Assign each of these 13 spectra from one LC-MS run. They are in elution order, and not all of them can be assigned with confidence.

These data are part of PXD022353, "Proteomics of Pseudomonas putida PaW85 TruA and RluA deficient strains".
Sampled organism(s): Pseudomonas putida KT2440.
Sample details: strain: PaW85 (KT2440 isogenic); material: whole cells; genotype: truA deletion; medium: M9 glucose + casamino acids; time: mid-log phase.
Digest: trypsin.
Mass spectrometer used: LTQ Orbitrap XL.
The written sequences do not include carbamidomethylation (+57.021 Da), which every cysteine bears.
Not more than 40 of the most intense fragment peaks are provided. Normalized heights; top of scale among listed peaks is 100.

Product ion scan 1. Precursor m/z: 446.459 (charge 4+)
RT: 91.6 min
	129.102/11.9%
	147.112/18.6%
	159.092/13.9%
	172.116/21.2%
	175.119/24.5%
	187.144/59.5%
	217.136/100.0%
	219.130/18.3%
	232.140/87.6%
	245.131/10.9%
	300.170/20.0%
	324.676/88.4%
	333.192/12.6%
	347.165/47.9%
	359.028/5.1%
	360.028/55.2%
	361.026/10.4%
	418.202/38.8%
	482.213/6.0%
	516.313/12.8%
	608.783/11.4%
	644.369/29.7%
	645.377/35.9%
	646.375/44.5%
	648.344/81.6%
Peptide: TLWQHCHVATMADGR
ID confidence: high
Monoisotopic mass: 1781.8090 Da
Matched intensity: 33%
Bonds covered: 5 of 14
From protein: Imidazolonepropionase (hutI, Q88CZ9)
Location: 3-17
Marked peaks:
	129.102/11.9% = unknown
	147.112/18.6% = unknown
	159.092/13.9% = immonium W
	172.116/21.2% = unknown
	175.119/24.5% = y1
	187.144/59.5% = a2
	217.136/100.0% = unknown
	219.130/18.3% = unknown
	232.140/87.6% = y2
	245.131/10.9% = unknown
	300.170/20.0% = unknown
	324.676/88.4% = unknown
	333.192/12.6% = unknown
	347.165/47.9% = y3
	359.028/5.1% = unknown
	360.028/55.2% = unknown
	361.026/10.4% = unknown
	418.202/38.8% = y4
	482.213/6.0% = b7^2
	516.313/12.8% = unknown
	608.783/11.4% = b10-18^2
	644.369/29.7% = unknown
	645.377/35.9% = unknown
	646.375/44.5% = unknown
	648.344/81.6% = unknown

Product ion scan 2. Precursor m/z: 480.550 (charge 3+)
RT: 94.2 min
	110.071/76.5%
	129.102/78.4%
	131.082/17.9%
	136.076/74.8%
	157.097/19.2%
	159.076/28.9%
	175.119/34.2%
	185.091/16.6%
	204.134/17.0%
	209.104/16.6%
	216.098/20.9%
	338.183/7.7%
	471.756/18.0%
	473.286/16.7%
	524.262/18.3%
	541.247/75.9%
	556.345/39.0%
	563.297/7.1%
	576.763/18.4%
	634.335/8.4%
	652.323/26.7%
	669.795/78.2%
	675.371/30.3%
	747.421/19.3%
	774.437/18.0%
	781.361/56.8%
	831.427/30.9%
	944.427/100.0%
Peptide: TGEAHYEQWYR
ID confidence: very high
Monoisotopic mass: 1438.6266 Da
Matched intensity: 65%
Bonds covered: 10 of 10
From protein: Aldose-ketose isomerase (yihS, Q88P39)
Location: 338-348
Marked peaks:
	110.071/76.5% = immonium H
	129.102/78.4% = unknown
	131.082/17.9% = a2
	136.076/74.8% = immonium Y
	157.097/19.2% = unknown
	159.076/28.9% = b2
	175.119/34.2% = y1
	185.091/16.6% = unknown
	204.134/17.0% = unknown
	209.104/16.6% = AH internal
	216.098/20.9% = unknown
	338.183/7.7% = y2
	471.756/18.0% = unknown
	473.286/16.7% = unknown
	524.262/18.3% = y3
	541.247/75.9% = y7^2
	556.345/39.0% = unknown
	563.297/7.1% = unknown
	576.763/18.4% = y8^2
	634.335/8.4% = unknown
	652.323/26.7% = y4
	669.795/78.2% = y10^2
	675.371/30.3% = unknown
	747.421/19.3% = unknown
	774.437/18.0% = unknown
	781.361/56.8% = y5
	831.427/30.9% = unknown
	944.427/100.0% = y6

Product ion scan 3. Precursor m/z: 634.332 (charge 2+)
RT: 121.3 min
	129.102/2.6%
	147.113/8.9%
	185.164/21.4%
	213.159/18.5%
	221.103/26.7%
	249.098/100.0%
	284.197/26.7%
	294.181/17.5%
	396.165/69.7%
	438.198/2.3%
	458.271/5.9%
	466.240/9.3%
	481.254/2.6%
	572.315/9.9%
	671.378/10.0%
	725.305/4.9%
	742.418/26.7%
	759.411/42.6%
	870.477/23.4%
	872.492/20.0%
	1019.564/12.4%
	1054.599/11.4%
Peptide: (pyro)-QHFLGATHVFK
ID confidence: very high
Monoisotopic mass: 1266.6509 Da
Matched intensity: 63%
Bonds covered: 5 of 10
From protein: Outer-membrane porin E (oprE, Q88R99)
Location: 226-236
Marked peaks:
	129.102/2.6% = y1-18
	147.113/8.9% = y1
	185.164/21.4% = unknown
	213.159/18.5% = unknown
	221.103/26.7% = a2
	249.098/100.0% = b2
	284.197/26.7% = unknown
	294.181/17.5% = y2
	396.165/69.7% = b3
	438.198/2.3% = unknown
	458.271/5.9% = unknown
	466.240/9.3% = unknown
	481.254/2.6% = unknown
	572.315/9.9% = unknown
	671.378/10.0% = unknown
	725.305/4.9% = unknown
	742.418/26.7% = unknown
	759.411/42.6% = y7
	870.477/23.4% = unknown
	872.492/20.0% = y8
	1019.564/12.4% = y9
	1054.599/11.4% = unknown
Probable co-eluting peptide: LVALQAVNPSVR, charge 2, m/z 633.88; its peaks: 213.16: b2, 284.20: b3, 458.27: y4, 572.32: y5, 671.38: y6, 742.42: y7, 870.48: y8, 1054.60: y10

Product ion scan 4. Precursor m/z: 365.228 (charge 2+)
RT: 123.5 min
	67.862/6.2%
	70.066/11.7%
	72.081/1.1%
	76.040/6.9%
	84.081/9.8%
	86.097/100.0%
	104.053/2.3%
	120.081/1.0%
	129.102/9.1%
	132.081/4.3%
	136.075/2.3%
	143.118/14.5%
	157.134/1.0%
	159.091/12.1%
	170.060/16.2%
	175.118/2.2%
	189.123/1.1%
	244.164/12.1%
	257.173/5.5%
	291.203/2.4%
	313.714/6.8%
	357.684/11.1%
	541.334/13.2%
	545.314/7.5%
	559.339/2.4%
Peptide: GLKELLG
ID confidence: moderate
Marked peaks:
	67.862/6.2% = unknown
	70.066/11.7% = unknown
	72.081/1.1% = unknown
	76.040/6.9% = y1
	84.081/9.8% = immonium K-17
	86.097/100.0% = immonium L/I
	104.053/2.3% = unknown
	120.081/1.0% = unknown
	129.102/9.1% = unknown
	132.081/4.3% = unknown
	136.075/2.3% = unknown
	143.118/14.5% = a2
	157.134/1.0% = unknown
	159.091/12.1% = unknown
	170.060/16.2% = unknown
	175.118/2.2% = unknown
	189.123/1.1% = y2
	244.164/12.1% = unknown
	257.173/5.5% = unknown
	291.203/2.4% = unknown
	313.714/6.8% = unknown
	357.684/11.1% = unknown
	541.334/13.2% = b5
	545.314/7.5% = unknown
	559.339/2.4% = y5

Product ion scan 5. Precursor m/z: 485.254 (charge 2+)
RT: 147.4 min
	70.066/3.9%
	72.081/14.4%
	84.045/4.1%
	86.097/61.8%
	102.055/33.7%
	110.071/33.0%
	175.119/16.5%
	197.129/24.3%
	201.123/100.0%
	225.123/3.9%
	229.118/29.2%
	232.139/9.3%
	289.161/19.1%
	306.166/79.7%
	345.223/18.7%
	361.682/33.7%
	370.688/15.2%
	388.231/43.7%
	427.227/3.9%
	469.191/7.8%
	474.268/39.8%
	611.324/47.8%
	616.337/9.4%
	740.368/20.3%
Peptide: (pyro)-QLEDIVNR
ID confidence: very high
Monoisotopic mass: 968.4927 Da
Matched intensity: 35%
Bonds covered: 6 of 7
From protein: Alanine--tRNA ligase (alaS, Q88EI8)
Location: 609-616
Marked peaks:
	70.066/3.9% = unknown
	72.081/14.4% = immonium V
	84.045/4.1% = a1
	86.097/61.8% = immonium L/I
	102.055/33.7% = immonium E
	110.071/33.0% = unknown
	175.119/16.5% = y1
	197.129/24.3% = a2
	201.123/100.0% = unknown
	225.123/3.9% = b2
	229.118/29.2% = unknown
	232.139/9.3% = unknown
	289.161/19.1% = y2
	306.166/79.7% = unknown
	345.223/18.7% = unknown
	361.682/33.7% = unknown
	370.688/15.2% = unknown
	388.231/43.7% = y3
	427.227/3.9% = unknown
	469.191/7.8% = b4
	474.268/39.8% = unknown
	611.324/47.8% = unknown
	616.337/9.4% = y5
	740.368/20.3% = unknown

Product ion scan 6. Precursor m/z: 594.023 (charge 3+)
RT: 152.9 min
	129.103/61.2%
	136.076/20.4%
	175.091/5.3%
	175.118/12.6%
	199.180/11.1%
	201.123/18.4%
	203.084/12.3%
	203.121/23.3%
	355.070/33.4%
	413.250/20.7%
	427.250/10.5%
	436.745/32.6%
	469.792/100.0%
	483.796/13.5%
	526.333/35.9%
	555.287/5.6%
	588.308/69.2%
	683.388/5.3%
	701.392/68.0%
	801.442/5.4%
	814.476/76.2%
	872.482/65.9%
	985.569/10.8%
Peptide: SRPVDKGLILIADNIR
ID confidence: high
Monoisotopic mass: 1779.0367 Da
Matched intensity: 34%
Bonds covered: 7 of 15
From protein: Threonylcarbamoyl-AMP synthase (tsaC, Q88RQ9)
Location: 48-63
Marked peaks:
	129.103/61.2% = unknown
	136.076/20.4% = unknown
	175.091/5.3% = unknown
	175.118/12.6% = y1
	199.180/11.1% = unknown
	201.123/18.4% = unknown
	203.084/12.3% = unknown
	203.121/23.3% = unknown
	355.070/33.4% = unknown
	413.250/20.7% = unknown
	427.250/10.5% = b8^2
	436.745/32.6% = unknown
	469.792/100.0% = unknown
	483.796/13.5% = unknown
	526.333/35.9% = unknown
	555.287/5.6% = b5
	588.308/69.2% = y5
	683.388/5.3% = b6
	701.392/68.0% = y6
	801.442/5.4% = unknown
	814.476/76.2% = y7
	872.482/65.9% = unknown
	985.569/10.8% = unknown

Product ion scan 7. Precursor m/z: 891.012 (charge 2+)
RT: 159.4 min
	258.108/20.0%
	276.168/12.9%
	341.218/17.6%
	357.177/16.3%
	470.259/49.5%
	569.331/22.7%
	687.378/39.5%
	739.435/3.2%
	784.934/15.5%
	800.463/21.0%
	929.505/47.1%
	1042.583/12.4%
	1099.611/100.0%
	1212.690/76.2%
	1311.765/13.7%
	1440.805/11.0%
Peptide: LVQEVLGIELPKGETR
ID confidence: moderate
Lower-ranked matches: LVQEVLGLELPKGETR, very low
The I/L forms fit the peaks equally well.
Marked peaks (top candidate):
	258.108/20.0% = QE internal
	276.168/12.9% = y2
	341.218/17.6% = b3
	357.177/16.3% = VQE internal
	470.259/49.5% = b4
	569.331/22.7% = b5
	687.378/39.5% = y6
	739.435/3.2% = b7
	784.934/15.5% = y14^2
	800.463/21.0% = y7
	929.505/47.1% = y8
	1042.583/12.4% = y9
	1099.611/100.0% = y10
	1212.690/76.2% = y11
	1311.765/13.7% = y12
	1440.805/11.0% = y13

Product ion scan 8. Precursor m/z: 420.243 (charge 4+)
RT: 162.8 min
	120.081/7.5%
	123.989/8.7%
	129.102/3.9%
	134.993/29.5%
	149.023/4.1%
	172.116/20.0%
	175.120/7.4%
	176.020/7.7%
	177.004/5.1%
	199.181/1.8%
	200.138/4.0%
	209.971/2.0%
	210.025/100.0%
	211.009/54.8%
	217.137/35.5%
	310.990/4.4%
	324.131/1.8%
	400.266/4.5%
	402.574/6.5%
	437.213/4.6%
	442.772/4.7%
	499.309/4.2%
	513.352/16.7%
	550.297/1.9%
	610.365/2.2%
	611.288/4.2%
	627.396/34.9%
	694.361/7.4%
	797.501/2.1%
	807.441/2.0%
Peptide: MLLDHALSGLNLRPK
ID confidence: high
Lower-ranked matches: MLLDHALSGLNIRPK, very low
The I/L forms fit the peaks equally well.
Monoisotopic mass: 1676.9396 Da
Matched intensity: 31%
Bonds covered: 7 of 14
From protein: DNA-binding transcriptional regulator (ybhD, Q88L81)
Location: 204-218
Marked peaks (top candidate):
	120.081/7.5% = unknown
	123.989/8.7% = unknown
	129.102/3.9% = y1-18
	134.993/29.5% = unknown
	149.023/4.1% = unknown
	172.116/20.0% = unknown
	175.120/7.4% = unknown
	176.020/7.7% = unknown
	177.004/5.1% = unknown
	199.181/1.8% = unknown
	200.138/4.0% = unknown
	209.971/2.0% = unknown
	210.025/100.0% = unknown
	211.009/54.8% = unknown
	217.137/35.5% = a2
	310.990/4.4% = unknown
	324.131/1.8% = DHA internal
	400.266/4.5% = y3
	402.574/6.5% = y11^3
	437.213/4.6% = LDHA internal
	442.772/4.7% = y8^2
	499.309/4.2% = y9^2
	513.352/16.7% = y4
	550.297/1.9% = unknown
	610.365/2.2% = y5-17
	611.288/4.2% = unknown
	627.396/34.9% = y5
	694.361/7.4% = unknown
	797.501/2.1% = y7
	807.441/2.0% = unknown

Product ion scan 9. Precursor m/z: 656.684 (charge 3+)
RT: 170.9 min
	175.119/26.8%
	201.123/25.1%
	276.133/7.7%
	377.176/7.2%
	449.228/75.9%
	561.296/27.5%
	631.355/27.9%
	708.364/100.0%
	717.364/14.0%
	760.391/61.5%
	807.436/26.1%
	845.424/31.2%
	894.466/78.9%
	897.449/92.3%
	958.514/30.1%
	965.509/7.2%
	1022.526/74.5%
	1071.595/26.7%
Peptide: GRFGEAVQLIHELNQTR
ID confidence: high
Monoisotopic mass: 1967.0337 Da
Matched intensity: 52%
Bonds covered: 7 of 16
From protein: Protein phosphatase CheZ (cheZ, Q88EW3)
Location: 29-45
Marked peaks:
	175.119/26.8% = y1
	201.123/25.1% = unknown
	276.133/7.7% = unknown
	377.176/7.2% = unknown
	449.228/75.9% = y7^2
	561.296/27.5% = unknown
	631.355/27.9% = y5
	708.364/100.0% = unknown
	717.364/14.0% = b7
	760.391/61.5% = y6
	807.436/26.1% = unknown
	845.424/31.2% = b8
	894.466/78.9% = unknown
	897.449/92.3% = y7
	958.514/30.1% = b9
	965.509/7.2% = unknown
	1022.526/74.5% = unknown
	1071.595/26.7% = b10

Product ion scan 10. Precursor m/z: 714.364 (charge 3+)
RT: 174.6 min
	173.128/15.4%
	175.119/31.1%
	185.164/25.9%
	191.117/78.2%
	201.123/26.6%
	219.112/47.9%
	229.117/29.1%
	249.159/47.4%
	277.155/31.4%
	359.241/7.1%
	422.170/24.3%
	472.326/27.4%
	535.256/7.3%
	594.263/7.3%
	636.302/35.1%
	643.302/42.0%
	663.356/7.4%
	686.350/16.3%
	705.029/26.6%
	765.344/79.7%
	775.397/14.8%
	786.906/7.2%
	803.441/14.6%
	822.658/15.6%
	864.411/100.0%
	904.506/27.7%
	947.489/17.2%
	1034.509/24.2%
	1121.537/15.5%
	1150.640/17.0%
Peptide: VGKELFTSSASGIVETLCDK
ID confidence: high
Monoisotopic mass: 2140.0722 Da
Matched intensity: 33%
Bonds covered: 7 of 19
From protein: Orotidine 5'-phosphate decarboxylase (pyrF, Q88LW2)
Location: 36-55
Marked peaks:
	173.128/15.4% = unknown
	175.119/31.1% = unknown
	185.164/25.9% = unknown
	191.117/78.2% = unknown
	201.123/26.6% = unknown
	219.112/47.9% = unknown
	229.117/29.1% = unknown
	249.159/47.4% = unknown
	277.155/31.4% = unknown
	359.241/7.1% = unknown
	422.170/24.3% = y3
	472.326/27.4% = unknown
	535.256/7.3% = y4
	594.263/7.3% = unknown
	636.302/35.1% = y5
	643.302/42.0% = unknown
	663.356/7.4% = unknown
	686.350/16.3% = unknown
	705.029/26.6% = unknown
	765.344/79.7% = y6
	775.397/14.8% = unknown
	786.906/7.2% = unknown
	803.441/14.6% = unknown
	822.658/15.6% = unknown
	864.411/100.0% = y7
	904.506/27.7% = unknown
	947.489/17.2% = unknown
	1034.509/24.2% = y9
	1121.537/15.5% = y10
	1150.640/17.0% = unknown

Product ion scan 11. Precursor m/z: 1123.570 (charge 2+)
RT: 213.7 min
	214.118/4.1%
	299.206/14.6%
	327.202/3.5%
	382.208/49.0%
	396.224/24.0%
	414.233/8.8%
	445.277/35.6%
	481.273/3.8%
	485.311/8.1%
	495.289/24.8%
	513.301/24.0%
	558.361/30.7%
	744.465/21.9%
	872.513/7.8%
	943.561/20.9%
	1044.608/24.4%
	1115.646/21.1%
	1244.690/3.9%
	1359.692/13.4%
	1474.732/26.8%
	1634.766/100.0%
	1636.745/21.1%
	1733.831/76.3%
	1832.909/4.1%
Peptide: VGGLSVVCDDEATAQSVLGQLK
ID confidence: very high
Monoisotopic mass: 2245.1260 Da
Matched intensity: 87%
Bonds covered: 15 of 21
From protein: Aminotransferase (amaC, Q88GX7)
Location: 256-277
Marked peaks:
	214.118/4.1% = b3
	299.206/14.6% = a4
	327.202/3.5% = b4
	382.208/49.0% = unknown
	396.224/24.0% = b5-18
	414.233/8.8% = b5
	445.277/35.6% = y4
	481.273/3.8% = unknown
	485.311/8.1% = a6
	495.289/24.8% = b6-18
	513.301/24.0% = b6
	558.361/30.7% = y5
	744.465/21.9% = y7
	872.513/7.8% = y8
	943.561/20.9% = y9
	1044.608/24.4% = y10
	1115.646/21.1% = y11
	1244.690/3.9% = y12
	1359.692/13.4% = y13
	1474.732/26.8% = y14
	1634.766/100.0% = y15
	1636.745/21.1% = unknown
	1733.831/76.3% = y16
	1832.909/4.1% = y17

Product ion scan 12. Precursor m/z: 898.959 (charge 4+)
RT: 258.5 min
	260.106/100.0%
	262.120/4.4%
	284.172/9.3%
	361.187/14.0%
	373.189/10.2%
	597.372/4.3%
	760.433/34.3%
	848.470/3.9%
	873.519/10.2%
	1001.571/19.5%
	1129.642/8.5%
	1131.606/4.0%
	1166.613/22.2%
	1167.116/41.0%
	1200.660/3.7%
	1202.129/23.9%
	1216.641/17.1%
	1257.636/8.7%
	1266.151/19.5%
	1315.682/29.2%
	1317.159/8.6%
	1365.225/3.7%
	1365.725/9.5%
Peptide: MQIEFSQVVQGETDRLGLEMTAQQIYSLLHK
ID confidence: high
Monoisotopic mass: 3591.8065 Da
Matched intensity: 72%
Bonds covered: 13 of 30
From protein: 2-isopropylmalate synthase (leuA, Q88P28)
Location: 404-434
Marked peaks:
	260.106/100.0% = b2
	262.120/4.4% = unknown
	284.172/9.3% = y2
	361.187/14.0% = unknown
	373.189/10.2% = b3
	597.372/4.3% = y5
	760.433/34.3% = y6
	848.470/3.9% = unknown
	873.519/10.2% = y7
	1001.571/19.5% = y8
	1129.642/8.5% = y9
	1131.606/4.0% = unknown
	1166.613/22.2% = unknown
	1167.116/41.0% = unknown
	1200.660/3.7% = y10
	1202.129/23.9% = y21^2
	1216.641/17.1% = unknown
	1257.636/8.7% = y22-17^2
	1266.151/19.5% = y22^2
	1315.682/29.2% = y23^2
	1317.159/8.6% = unknown
	1365.225/3.7% = y24^2
	1365.725/9.5% = y24^2 13C

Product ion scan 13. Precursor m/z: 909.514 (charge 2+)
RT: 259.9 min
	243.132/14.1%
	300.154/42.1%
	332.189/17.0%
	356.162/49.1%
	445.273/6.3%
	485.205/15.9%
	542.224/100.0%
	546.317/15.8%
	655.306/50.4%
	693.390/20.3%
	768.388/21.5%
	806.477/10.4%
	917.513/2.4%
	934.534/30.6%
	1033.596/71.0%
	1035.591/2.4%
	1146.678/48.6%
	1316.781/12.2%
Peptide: CVLEGLIVQLFTLNAK
ID confidence: very high
Monoisotopic mass: 1817.0121 Da
Matched intensity: 55%
Bonds covered: 9 of 15
From protein: Transcriptional regulator, GntR family (PP_3649, Q88GR9)
Location: 97-112
Marked peaks:
	243.132/14.1% = LE internal
	300.154/42.1% = LEG internal
	332.189/17.0% = y3
	356.162/49.1% = unknown
	445.273/6.3% = y4
	485.205/15.9% = unknown
	542.224/100.0% = unknown
	546.317/15.8% = y5
	655.306/50.4% = unknown
	693.390/20.3% = y6
	768.388/21.5% = unknown
	806.477/10.4% = y7
	917.513/2.4% = y8-17
	934.534/30.6% = y8
	1033.596/71.0% = y9
	1035.591/2.4% = unknown
	1146.678/48.6% = y10
	1316.781/12.2% = y12